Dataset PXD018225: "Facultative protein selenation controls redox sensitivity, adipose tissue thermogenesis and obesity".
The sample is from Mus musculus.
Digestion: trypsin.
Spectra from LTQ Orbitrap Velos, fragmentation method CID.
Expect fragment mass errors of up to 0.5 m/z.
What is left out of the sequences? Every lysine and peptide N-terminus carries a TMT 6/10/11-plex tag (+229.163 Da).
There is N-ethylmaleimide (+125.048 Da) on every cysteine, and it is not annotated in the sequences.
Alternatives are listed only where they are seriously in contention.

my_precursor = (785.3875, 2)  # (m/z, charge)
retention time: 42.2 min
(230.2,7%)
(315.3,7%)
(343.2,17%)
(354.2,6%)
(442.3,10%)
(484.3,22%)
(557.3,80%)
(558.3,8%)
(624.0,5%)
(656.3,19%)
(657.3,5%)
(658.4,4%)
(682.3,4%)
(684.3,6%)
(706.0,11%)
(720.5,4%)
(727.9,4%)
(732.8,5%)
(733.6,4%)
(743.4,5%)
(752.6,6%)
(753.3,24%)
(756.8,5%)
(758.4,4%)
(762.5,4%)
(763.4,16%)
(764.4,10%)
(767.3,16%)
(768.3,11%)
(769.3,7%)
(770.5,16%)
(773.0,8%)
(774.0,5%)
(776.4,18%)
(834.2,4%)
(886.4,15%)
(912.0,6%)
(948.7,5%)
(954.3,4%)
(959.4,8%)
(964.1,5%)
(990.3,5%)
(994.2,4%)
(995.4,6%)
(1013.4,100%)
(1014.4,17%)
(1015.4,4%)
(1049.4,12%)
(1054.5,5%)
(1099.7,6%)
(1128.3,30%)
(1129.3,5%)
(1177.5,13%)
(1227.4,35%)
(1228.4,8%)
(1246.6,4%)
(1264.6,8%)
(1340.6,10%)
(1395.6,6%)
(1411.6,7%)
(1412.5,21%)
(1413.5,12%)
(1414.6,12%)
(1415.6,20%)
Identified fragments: y_5 684.3 | y_7 +TC 1013.4 | y_8 +D 1128.3 | y_9 +V 1227.4 | b_1 +L 343.2 | b_2 +V 442.3 | b_3 +D 557.3 | b_4 +T 658.4 | b_5 +C 886.4 | b_6 +Y 1049.4 | b_7 +Q 1177.5 | b_8 +S 1264.6 | b_9 +M 1395.6 | y_7-H2O 995.4 | b_8-H2O 1246.6 | a_1 315.3 | precursor-H2O²⁺ 776.4 | b_3 isotope 558.3 | y_7 isotope 1014.4 | y_8 isotope 1129.3 | y_9 isotope 1228.4
Peptide call: LVDTCYQSMR (0.99)
Modified residues: only the fixed ones | Formula: C64[13C]4H109N16[15N]O21S2 | Calculated mass: 1568.7530 Da | Precursor mass error: +4.7 ppm | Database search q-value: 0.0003 | Source protein: 1-acyl-sn-glycerol-3-phosphate acyltransferase beta (Agpat2, Q8K3K7) | Organism: Mus musculus | Observed mass: 1568.760 Da | Residues whose order the peaks leave open: none